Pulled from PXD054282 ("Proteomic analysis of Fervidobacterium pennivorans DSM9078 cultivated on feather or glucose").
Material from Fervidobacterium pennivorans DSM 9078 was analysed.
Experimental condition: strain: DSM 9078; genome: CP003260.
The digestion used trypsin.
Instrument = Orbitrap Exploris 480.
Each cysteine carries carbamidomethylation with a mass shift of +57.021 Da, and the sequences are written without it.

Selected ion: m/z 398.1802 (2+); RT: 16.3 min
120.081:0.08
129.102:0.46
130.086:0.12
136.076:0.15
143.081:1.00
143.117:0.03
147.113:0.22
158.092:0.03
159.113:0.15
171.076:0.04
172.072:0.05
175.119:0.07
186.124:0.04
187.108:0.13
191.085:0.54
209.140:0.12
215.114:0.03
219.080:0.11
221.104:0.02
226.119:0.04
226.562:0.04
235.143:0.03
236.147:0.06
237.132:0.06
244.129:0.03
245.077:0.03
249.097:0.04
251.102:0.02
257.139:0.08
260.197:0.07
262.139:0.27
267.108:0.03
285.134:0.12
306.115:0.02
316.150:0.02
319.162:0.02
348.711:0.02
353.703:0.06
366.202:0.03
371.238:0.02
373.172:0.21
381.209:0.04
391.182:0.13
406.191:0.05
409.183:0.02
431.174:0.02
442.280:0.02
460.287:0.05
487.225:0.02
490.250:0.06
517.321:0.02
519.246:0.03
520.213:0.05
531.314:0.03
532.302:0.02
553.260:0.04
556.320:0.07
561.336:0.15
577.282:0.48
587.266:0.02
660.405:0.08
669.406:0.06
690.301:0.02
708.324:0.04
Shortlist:
1. SMSVEDK | 0.99
PTMs: none
Chemical formula: C31H54N8O14S
Calculated mass: 794.3480 Da
Mass error: -2.7 ppm
Share of listed intensity explained: 44%
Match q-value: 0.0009
From protein: N-acetyl-beta-hexosaminidase (Ferpe_0259, H9UA62)
Position in protein: 526-532
Species: Fervidobacterium pennivorans
Measured neutral mass: 794.346 Da
Marked peaks:
191.09	a(2)
577.28	y(5)
129.10	y(1)-H2O
262.14	y(2)
147.11	y(1)
373.17	y(3)-H2O
391.18	y(3)
130.09	y(1)-NH3
219.08	b(2)
490.25	y(4)
708.32	y(6)
244.13	y(2)-H2O
306.12	b(3)
431.17	int(SVED)
316.15	int(SVE)